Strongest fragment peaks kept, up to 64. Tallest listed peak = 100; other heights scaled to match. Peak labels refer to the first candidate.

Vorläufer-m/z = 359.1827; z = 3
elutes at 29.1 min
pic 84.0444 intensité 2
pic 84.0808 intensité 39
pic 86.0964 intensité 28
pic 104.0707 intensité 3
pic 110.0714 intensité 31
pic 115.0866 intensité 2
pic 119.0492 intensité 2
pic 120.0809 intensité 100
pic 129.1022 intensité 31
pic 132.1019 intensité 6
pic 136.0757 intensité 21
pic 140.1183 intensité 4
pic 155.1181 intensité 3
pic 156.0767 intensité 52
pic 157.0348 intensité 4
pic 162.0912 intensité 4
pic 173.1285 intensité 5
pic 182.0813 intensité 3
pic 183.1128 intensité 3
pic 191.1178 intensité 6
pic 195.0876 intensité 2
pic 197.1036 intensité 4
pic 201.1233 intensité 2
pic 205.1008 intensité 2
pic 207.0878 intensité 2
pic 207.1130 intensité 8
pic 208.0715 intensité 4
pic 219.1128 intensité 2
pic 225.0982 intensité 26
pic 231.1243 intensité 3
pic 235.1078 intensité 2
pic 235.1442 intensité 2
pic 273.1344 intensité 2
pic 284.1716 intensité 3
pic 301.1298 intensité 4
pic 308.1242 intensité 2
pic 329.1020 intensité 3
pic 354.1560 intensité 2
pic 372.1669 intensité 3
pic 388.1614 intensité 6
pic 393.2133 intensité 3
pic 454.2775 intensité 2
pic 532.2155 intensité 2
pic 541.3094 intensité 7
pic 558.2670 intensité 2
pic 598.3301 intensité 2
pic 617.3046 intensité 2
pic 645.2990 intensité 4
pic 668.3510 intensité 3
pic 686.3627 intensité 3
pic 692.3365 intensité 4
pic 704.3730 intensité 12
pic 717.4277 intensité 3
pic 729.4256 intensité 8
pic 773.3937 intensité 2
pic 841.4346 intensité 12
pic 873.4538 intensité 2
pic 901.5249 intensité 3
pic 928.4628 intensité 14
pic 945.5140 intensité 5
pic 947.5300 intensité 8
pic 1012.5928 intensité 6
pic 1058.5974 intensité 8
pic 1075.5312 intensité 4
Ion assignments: 84.08 Imm-K-NH3, 86.10 Imm-L/I, 110.07 Imm-H, 120.08 Imm-F, 136.08 Imm-Y, 156.08 y1, 197.10 internal-SH-CO, 207.09 internal-SH-H2O, 207.11 a2, 225.10 internal-SH, 235.11 b2, 273.13 internal-HY-CO, 284.17 y2, 301.13 internal-HY, 308.12 internal-YSG, 354.16 b3-H2O, 372.17 b3, 388.16 internal-SHY, 454.28 y4, 541.31 y5, 686.36 y6-H2O, 704.37 y6, 841.43 y7, 928.46 y8, 1075.53 parent
Call: FSHYSGLKH (high, 99%)
Formula: C50H70N14O13
Monoisotopic mass: 1074.5247 Da
Cleavages seen: 7 of 8
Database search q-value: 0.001
Precursor neutral mass: 1074.526 Da
Order not shown by the fragments: G6-L7

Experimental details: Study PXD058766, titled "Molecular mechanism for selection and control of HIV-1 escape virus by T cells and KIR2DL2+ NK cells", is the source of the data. Species in the dataset: Homo sapiens and Human immunodeficiency virus 1. Sample details: strain: CD4.221-C*12:02; material: B lymphoblastoid cells; treatment: HIV-1 NL4-3 PolV472A infection; genotype: virus Pol V472A mutant; time: 3 days post infection; extract: HLA class I peptides (W6/32 immunoprecipitation); fraction: even fraction pool. Proteolytic digestion was not part of the sample preparation. Instrument: Q Exactive HF.